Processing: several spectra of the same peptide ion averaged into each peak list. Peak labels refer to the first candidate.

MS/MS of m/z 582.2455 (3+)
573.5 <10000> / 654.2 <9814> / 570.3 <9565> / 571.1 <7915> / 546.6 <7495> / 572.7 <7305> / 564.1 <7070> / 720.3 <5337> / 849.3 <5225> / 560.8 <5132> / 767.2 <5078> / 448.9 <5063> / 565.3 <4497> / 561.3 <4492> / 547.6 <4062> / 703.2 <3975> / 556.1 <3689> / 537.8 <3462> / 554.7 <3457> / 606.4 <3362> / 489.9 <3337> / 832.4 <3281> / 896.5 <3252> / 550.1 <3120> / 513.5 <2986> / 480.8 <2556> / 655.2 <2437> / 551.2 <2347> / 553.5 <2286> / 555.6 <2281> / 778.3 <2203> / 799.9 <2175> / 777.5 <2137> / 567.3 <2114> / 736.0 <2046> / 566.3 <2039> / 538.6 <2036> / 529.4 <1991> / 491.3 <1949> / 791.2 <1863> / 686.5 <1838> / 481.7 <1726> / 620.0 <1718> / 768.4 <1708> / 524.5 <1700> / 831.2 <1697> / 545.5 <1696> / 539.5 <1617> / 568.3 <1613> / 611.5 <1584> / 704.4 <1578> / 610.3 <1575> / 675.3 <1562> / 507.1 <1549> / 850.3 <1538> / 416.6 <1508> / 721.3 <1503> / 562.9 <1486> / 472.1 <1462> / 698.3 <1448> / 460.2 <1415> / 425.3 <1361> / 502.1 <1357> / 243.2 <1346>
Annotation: 425.3 -> y7 2+; 448.9 -> b7 2+; 489.9 -> y8 2+; 491.3 -> y4; 507.1 -> b4; 513.5 -> b8 2+; 546.6 -> y9 2+; 570.3 -> b9 2+; 606.4 -> y5; 620.0 -> y10 2+; 654.2 -> b5; 655.2 -> b5 isotope; 720.3 -> y6; 721.3 -> y6 isotope; 736.0 -> b12 2+; 767.2 -> b6; 799.9 -> b13 2+; 849.3 -> y7; 850.3 -> y7 isotope; 896.5 -> b7
Leading candidate: YDDLM[Oxidation]LEENDDTQK
Match confidence: 0.99
Mods: oxidation on M5
Calculated mass: 1743.7145 Da
Cleavages seen: 9 of 13
Species: Schizosaccharomyces pombe
Order not fixed by the main ion series: Y1-L4, D11-T12

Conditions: Source species: Schizosaccharomyces pombe. Fragment ions were generated by CID. Fragments were measured at unit resolution, so match them within 0.5 m/z.